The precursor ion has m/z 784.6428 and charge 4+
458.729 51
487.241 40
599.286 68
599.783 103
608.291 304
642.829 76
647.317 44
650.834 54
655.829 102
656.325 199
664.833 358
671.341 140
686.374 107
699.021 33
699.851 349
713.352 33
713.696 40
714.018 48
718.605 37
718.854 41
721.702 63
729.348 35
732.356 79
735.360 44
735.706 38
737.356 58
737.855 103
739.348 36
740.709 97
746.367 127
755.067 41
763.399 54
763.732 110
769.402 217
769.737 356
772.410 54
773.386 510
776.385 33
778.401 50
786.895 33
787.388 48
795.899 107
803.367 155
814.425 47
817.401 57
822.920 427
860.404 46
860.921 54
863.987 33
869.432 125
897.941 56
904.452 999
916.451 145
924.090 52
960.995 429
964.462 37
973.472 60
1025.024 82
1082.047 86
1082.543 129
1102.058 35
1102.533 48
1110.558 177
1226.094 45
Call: TFHTSSAAIGNQLYVFGGGERGAQPVEDVK
Confidence in the match: probable, 90%
PTMs: none | Matched intensity: 78% | Backbone bonds with an ion: 13 of 29 | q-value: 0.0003 | Organism: Mus musculus | Neutral mass: 3134.542 Da
Assignments: y17++ at 904.452, y15++ at 773.386, y18++ at 960.995, y16++ at 822.920, b13++ at 664.833, y14++ at 699.851, b12++ at 608.291, b13-NH3++ at 656.325, y21++ at 1110.558, b8+ at 803.367, b9+ at 916.451, y13++ at 671.341, y20++ isotope at 1082.543, b14++ at 746.367, b16++ at 869.432, y6+ at 686.374, b15++ at 795.899, b12-NH3++ at 599.783, b14-NH3++ at 737.855, b13-H2O++ at 655.829, y21+++ at 740.709, y20++ at 1082.047, y19++ at 1025.024, y12++ at 642.829, b12-H2O++ at 599.286, y20+++ at 721.702, b10+ at 973.472, b14-H2O++ at 737.356, b24+++ at 817.401, b17++ at 897.941, b16-NH3++ at 860.921, b9++ at 458.729, y22+++ at 778.401, b15-NH3++ at 787.388, y7+ at 814.425, b10++ at 487.241, b15-H2O++ at 786.895

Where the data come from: The analysed material came from Mus musculus. Sample conditions: run type: fraction series; strain: C57BL/6; material: hippocampus; extract: synaptosome fraction; treatment: DSSO cross-linking; fraction: SCX fraction 17. Digestion enzyme: trypsin. Instrument: LTQ Orbitrap Elite; fragmentation: CID.